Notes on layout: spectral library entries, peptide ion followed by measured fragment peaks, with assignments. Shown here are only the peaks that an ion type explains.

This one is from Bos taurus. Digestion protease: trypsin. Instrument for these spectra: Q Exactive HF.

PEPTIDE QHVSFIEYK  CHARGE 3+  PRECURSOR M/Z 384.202
[84.045, 12] [imm. E-H2O]
[84.081, 16] [imm. K-NH3]
[86.097, 100] [imm. L/I]
[102.055, 12] [imm. E]
[110.071, 9] [imm. H]
[120.081, 65] [imm. F]
[129.102, 29] [y1-H2O]
[130.086, 17] [y1-NH3]
[136.076, 15] [imm. Y]
[147.112, 27] [y1]
[243.136, 5] [int. IE]
[248.113, 8] [b2-H2O]
[249.099, 19] [b2-NH3]
[266.123, 6] [b2]
[310.175, 22] [y2]
[348.165, 6] [b3-NH3]
[365.196, 6] [b3]
[421.208, 40] [b7²⁺]
[434.213, 9] [b4-H2O]
[435.205, 6] [b4-NH3]
[439.223, 6] [y3]
[552.308, 13] [y4]
[581.283, 8] [b5-H2O]
[599.300, 6] [b5]
Conf.: 0.99

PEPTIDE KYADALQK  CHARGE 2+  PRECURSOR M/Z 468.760
[84.045, 11] [imm. Q-NH3]
[84.081, 100] [imm. K-NH3]
[86.097, 34] [imm. L/I]
[101.071, 14] [imm. Q]
[101.107, 7] [a1]
[129.102, 84] [y1-H2O]
[130.087, 15] [y1-NH3]
[136.075, 14] [imm. Y]
[147.113, 30] [y1]
[257.161, 4] [y2-H2O]
[258.144, 8] [y2-NH3]
[275.136, 4] [b5²⁺]
[275.168, 6] [y2]
[388.254, 4] [y3]
[421.170, 4] [int. YADA]
[459.294, 5] [y4]
[460.246, 15] [p-NH3²⁺]
[549.269, 3] [b5]
[574.321, 4] [y5]
[645.350, 15] [y6]
[662.348, 5] [b6]
[808.418, 17] [y7]
Conf.: 0.99